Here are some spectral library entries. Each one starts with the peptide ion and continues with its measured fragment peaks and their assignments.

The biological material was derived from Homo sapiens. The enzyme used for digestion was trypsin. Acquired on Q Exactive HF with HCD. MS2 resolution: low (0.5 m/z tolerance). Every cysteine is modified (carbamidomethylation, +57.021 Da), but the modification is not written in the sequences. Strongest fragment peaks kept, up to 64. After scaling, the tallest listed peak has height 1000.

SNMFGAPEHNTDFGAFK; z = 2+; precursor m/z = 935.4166
120.3 (118) [F immonium] | 129.2 (251) | 130.2 (170) | 147.1 (209) [y1] | 157.1 (125) | 185.1 (142) [b2-NH3]
202.2 (1000) [b2] | 205.1 (119) | 213.1 (99) | 227.0 (117) | 228.1 (117) | 249.2 (94)
251.1 (161) | 252.1 (102) | 276.3 (229) | 288.1 (110) | 294.1 (253) [y2] | 314.2 (91)
320.2 (86) | 326.3 (117) | 333.0 (219) [b3] | 336.1 (179) | 358.8 (96) | 364.2 (143)
416.3 (97) | 422.2 (196) [y4] | 461.0 (100) | 468.1 (139) | 478.2 (124) | 492.3 (123)
518.3 (131) | 537.2 (85) [b5] | 563.3 (88) | 569.3 (306) [y5] | 573.3 (101) | 579.1 (144)
585.3 (135) | 586.4 (126) | 590.1 (90) [b6-H2O] | 611.3 (90) | 631.9 (86) [y11++] | 657.4 (123)
694.2 (300) | 743.3 (142) | 754.9 (87) | 785.4 (142) [y7] | 790.2 (117) | 812.0 (215)
825.8 (85) | 841.4 (117) | 848.1 (207) | 871.3 (193) | 895.8 (109) | 898.5 (101)
899.6 (122) [y8] | 941.6 (130) | 952.3 (93) | 969.4 (156) | 1036.6 (135) [y9] | 1097.4 (107)
1116.4 (113) | 1244.5 (97) [y11-H2O] | 1262.7 (318) [y11] | 1390.7 (162) [y13]
Confidence: very strong, 99%

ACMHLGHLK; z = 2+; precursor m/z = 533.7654
129.2 (826) | 130.1 (453) | 147.1 (578) [y1] | 149.1 (196) | 157.1 (197) | 167.0 (214)
175.2 (305) | 180.2 (585) | 204.1 (228) [a2] | 209.1 (311) | 215.1 (237) | 216.1 (207)
221.1 (441) | 225.0 (377) | 226.1 (208) | 232.1 (629) [b2] | 234.2 (305) | 237.1 (246)
242.2 (187) [y2-H2O] | 251.1 (323) | 256.1 (187) | 260.2 (394) [y2] | 261.1 (224) | 272.1 (228)
299.1 (198) | 308.1 (472) | 352.8 (418) [y6++] | 372.2 (244) | 376.2 (362) | 390.2 (228)
397.4 (332) | 404.4 (196) | 406.2 (768) | 418.3 (291) [y7++] | 419.3 (240) | 421.3 (254)
434.6 (216) | 454.2 (493) [y4] | 455.3 (212) | 469.2 (252) | 470.1 (233) | 472.2 (282) [a4]
498.3 (322) [y8++] | 500.1 (248) [b4] | 501.2 (337) | 511.6 (193) | 515.2 (215) | 516.2 (353)
524.7 (314) [precursor-H2O++] | 558.4 (189) | 567.4 (618) [y5] | 576.3 (211) | 585.3 (187) [a5] | 613.3 (242) [b5]
704.4 (337) [y6] | 714.4 (289) | 779.3 (377) | 789.5 (260) | 805.4 (675) | 806.4 (332)
807.3 (539) [b7] | 811.4 (1000) | 812.4 (228) | 835.5 (566) [y7]
Confidence: very strong, 99%

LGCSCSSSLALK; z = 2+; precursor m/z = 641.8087
129.1 (775) [y1-H2O] | 130.1 (488) | 133.1 (416) | 143.1 (1000) [a2] | 147.1 (613) [y1] | 157.2 (195)
171.1 (842) [b2] | 175.2 (320) | 185.2 (227) | 213.2 (176) | 216.2 (257) | 219.2 (164)
228.2 (178) | 230.1 (239) | 234.2 (571) | 235.2 (172) | 243.3 (185) [y2-NH3] | 249.1 (205)
252.1 (260) | 267.2 (231) | 284.2 (235) | 299.3 (189) | 305.3 (249) | 331.2 (401) [y3]
341.2 (167) | 347.2 (165) | 363.2 (175) | 365.2 (235) | 380.2 (163) | 381.2 (205)
392.2 (441) | 393.2 (165) | 406.3 (167) | 435.3 (383) | 436.0 (225) | 476.2 (233)
478.2 (199) | 491.0 (272) | 494.2 (350) | 495.2 (187) | 500.0 (229) | 505.3 (363)
547.5 (162) | 550.2 (168) [a5] | 556.5 (286) | 607.3 (418) | 618.4 (505) [y6] | 623.4 (173)
624.3 (252) | 636.3 (169) | 664.3 (324) | 705.5 (294) [y7] | 706.5 (198) | 732.4 (565)
733.5 (219) | 777.4 (308) | 865.4 (323) [y8] | 869.5 (450) | 870.5 (225) | 952.4 (425) [y9 or b9]
998.5 (330) | 999.5 (172) | 1112.6 (223) [y10] | 1169.5 (189) [y11]
Confidence: very strong, 99%

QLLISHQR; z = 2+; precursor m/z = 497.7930
129.1 (302) | 130.2 (116) | 136.2 (145) | 147.2 (133) | 157.2 (110) | 166.1 (339)
169.1 (178) | 173.2 (218) | 175.2 (297) [y1] | 181.1 (168) | 185.1 (103) | 196.1 (386)
197.2 (334) | 199.2 (201) | 201.2 (106) | 209.1 (194) | 214.1 (360) [a2] | 224.2 (265) [b2-H2O]
225.1 (156) | 233.2 (109) | 235.1 (123) | 242.1 (188) [b2] | 247.1 (127) | 257.1 (141)
268.2 (93) | 272.3 (113) | 285.1 (394) [y2-H2O] | 286.2 (143) | 303.2 (147) [y2] | 337.2 (172) [b3-H2O]
338.1 (230) | 355.2 (160) [b3] | 362.2 (114) | 366.3 (291) | 367.3 (100) | 381.3 (97)
384.2 (309) | 423.3 (92) | 433.1 (130) | 436.2 (94) | 437.3 (187) | 440.2 (165) [y3]
465.6 (282) | 466.3 (146) | 479.3 (130) | 480.1 (162) | 489.0 (355) [precursor-H2O++] | 510.2 (103) [y4-NH3]
527.2 (914) [y4] | 528.2 (137) [y4 iso1] | 536.4 (94) | 623.4 (94) | 635.4 (151) | 640.3 (657) [y5]
641.4 (156) [y5 iso1] | 730.4 (177) | 732.4 (159) | 733.4 (96) | 736.3 (91) | 748.4 (179)
753.4 (1000) [y6] | 754.5 (155) [y6 iso1] | 794.4 (109) | 866.6 (126) [y7]
Confidence: very strong, 99%